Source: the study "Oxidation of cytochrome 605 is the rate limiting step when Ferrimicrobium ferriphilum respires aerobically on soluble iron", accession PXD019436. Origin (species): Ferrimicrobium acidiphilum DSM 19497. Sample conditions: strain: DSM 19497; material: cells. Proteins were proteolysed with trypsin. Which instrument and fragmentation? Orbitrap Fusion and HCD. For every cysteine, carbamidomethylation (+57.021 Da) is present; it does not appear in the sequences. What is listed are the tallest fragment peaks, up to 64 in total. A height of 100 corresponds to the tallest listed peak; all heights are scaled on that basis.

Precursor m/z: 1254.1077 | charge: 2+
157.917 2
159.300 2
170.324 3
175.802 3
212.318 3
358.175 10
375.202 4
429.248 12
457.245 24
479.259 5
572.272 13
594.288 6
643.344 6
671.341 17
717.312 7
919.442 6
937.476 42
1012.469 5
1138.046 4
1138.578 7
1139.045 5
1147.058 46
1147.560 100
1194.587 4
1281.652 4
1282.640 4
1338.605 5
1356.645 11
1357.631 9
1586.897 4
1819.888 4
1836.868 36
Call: DVPPYVPNTQDSGSIPFVDFANK, probability 90%
Mods: none | Chemical formula: C114H167N27O37 | Theoretical neutral mass: 2506.2016 Da | Error: -0.3 ppm | Bonds covered: 7 of 22 | Protein: DUF929 domain-containing protein (FEAC_12650, A0A0D8FV04) | Position in protein: 187-209 | Precursor neutral mass: 2506.201 Da
Annotation:
- y4, 479.259
- y5, 594.288
- y8, 937.476
- y12, 1281.652
- y17, 1836.868
- y21 2+, 1147.058
- b5, 572.272
- b6, 671.341
- y21-H2O 2+, 1138.046
- a6, 643.344
- internal PPY, 358.175
- internal VPPY, 457.245
- y21 2+ M+1, 1147.560